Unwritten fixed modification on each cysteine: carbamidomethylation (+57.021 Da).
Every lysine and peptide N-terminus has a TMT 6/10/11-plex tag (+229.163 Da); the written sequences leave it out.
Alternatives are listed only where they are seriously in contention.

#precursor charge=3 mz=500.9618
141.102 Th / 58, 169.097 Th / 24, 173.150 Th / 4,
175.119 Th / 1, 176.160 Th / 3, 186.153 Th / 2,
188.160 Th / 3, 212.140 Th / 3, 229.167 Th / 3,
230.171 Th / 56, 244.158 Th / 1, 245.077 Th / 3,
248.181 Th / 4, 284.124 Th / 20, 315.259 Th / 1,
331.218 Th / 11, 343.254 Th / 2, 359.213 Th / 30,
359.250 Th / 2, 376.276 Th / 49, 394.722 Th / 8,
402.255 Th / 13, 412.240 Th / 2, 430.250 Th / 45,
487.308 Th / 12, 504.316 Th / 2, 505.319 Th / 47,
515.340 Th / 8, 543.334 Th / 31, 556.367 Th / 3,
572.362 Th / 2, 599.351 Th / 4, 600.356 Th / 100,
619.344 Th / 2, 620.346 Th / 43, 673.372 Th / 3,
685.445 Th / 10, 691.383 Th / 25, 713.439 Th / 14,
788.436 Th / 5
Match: EALGLPADEK - 0.99
Formula: C61[13C]8H115N13[15N]2O21; Calculated mass: 1499.8601 Da; Precursor error: +2.3 ppm; Backbone bonds with an ion: 9 of 9; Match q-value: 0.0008; Protein match: Transketolase (EMIHUDRAFT_437959, R1DMT8); Location: 316-325; Taxon: Emiliania huxleyi; Measured neutral mass: 1499.864 Da; Residues whose order the peaks leave open: none
Identified fragments:
141.102 Th / 58 <internal-PA-CO>, 169.097 Th / 24 <internal-PA>, 173.150 Th / 4 <unassigned>,
175.119 Th / 1 <unassigned>, 176.160 Th / 3 <unassigned>, 186.153 Th / 2 <unassigned>,
188.160 Th / 3 <unassigned>, 212.140 Th / 3 <unassigned>, 229.167 Th / 3 <unassigned>,
230.171 Th / 56 <intact tag>, 244.158 Th / 1 <y2-H2O²⁺>, 245.077 Th / 3 <internal-DE>,
248.181 Th / 4 <unassigned>, 284.124 Th / 20 <internal-PAD>, 315.259 Th / 1 <unassigned>,
331.218 Th / 11 <a1>, 343.254 Th / 2 <unassigned>, 359.213 Th / 30 <b1>,
359.250 Th / 2 <y1-NH3>, 376.276 Th / 49 <y1>, 394.722 Th / 8 <y5²⁺>,
402.255 Th / 13 <a2>, 412.240 Th / 2 <b2-H2O>, 430.250 Th / 45 <b2>,
487.308 Th / 12 <y2-H2O>, 504.316 Th / 2 <unassigned>, 505.319 Th / 47 <y2>,
515.340 Th / 8 <a3>, 543.334 Th / 31 <b3>, 556.367 Th / 3 <unassigned>,
572.362 Th / 2 <a4>, 599.351 Th / 4 <unassigned>, 600.356 Th / 100 <b4>,
619.344 Th / 2 <unassigned>, 620.346 Th / 43 <y3>, 673.372 Th / 3 <y4-H2O>,
685.445 Th / 10 <a5>, 691.383 Th / 25 <y4>, 713.439 Th / 14 <b5>,
788.436 Th / 5 <y5>

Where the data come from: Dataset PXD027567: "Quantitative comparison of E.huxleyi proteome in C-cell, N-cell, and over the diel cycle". The material is from Emiliania huxleyi. The digestion used trypsin. Fragmentation: HCD; instrument: Q Exactive HF.